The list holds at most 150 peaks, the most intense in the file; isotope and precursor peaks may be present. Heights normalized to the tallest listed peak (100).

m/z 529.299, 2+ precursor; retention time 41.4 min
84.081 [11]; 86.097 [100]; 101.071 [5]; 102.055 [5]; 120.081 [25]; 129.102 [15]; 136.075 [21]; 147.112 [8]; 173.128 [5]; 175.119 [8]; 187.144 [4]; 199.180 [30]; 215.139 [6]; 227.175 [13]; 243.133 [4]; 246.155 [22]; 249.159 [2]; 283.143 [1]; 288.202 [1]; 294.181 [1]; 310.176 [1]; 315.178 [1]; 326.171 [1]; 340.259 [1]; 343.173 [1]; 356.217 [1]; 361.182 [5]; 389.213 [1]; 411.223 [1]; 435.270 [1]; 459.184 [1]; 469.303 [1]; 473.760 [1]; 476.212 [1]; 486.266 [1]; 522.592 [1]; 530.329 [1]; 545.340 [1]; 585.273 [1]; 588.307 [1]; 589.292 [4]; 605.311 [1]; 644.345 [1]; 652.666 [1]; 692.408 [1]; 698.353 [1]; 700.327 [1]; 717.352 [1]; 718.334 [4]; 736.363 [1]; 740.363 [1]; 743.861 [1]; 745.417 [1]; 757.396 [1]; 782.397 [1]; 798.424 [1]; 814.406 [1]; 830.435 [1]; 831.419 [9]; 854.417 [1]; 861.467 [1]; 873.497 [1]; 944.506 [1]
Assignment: IILEIDN(deam)AR
Confidence: confident, 99%
Calculated mass: 1056.5815 Da
Cleavages seen: 8 of 8
Protein: IF rod domain-containing protein (KRT13, A0A3Q1LJB2)
Taxon: Bos taurus
Residues the ladder does not order: none
Peak labels:
ion	m/z
y1	175.119
y2	246.155
y3	361.182
y4	476.212
y5	589.292
y6	718.334
y7	831.419
y8	944.506
b2	227.175
b3	340.259
b4	469.303
y3-H2O	343.173
y4-NH3	459.184
y6-H2O	700.327
a2	199.180
internal LE-CO	215.139
internal LE	243.133
internal ILE	356.217
immonium L/I	86.097
immonium E	102.055

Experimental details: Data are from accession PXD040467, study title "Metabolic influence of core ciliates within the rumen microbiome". Sample from Bos taurus. Rumen fluid bead-beaten in SDS/DTT lysis buffer, brief SDS-PAGE clean-up, in-gel reduction, alkylation and trypsin digestion, C18 ZipTip; nano-LC-MS/MS on Q Exactive HF, label-free quantification (FragPipe/IonQuant). Sample details: material: rumen fluid; extract: SDS lysate, in-gel tryptic digest. The digestion used trypsin. Note that the instrument was Q Exactive HF.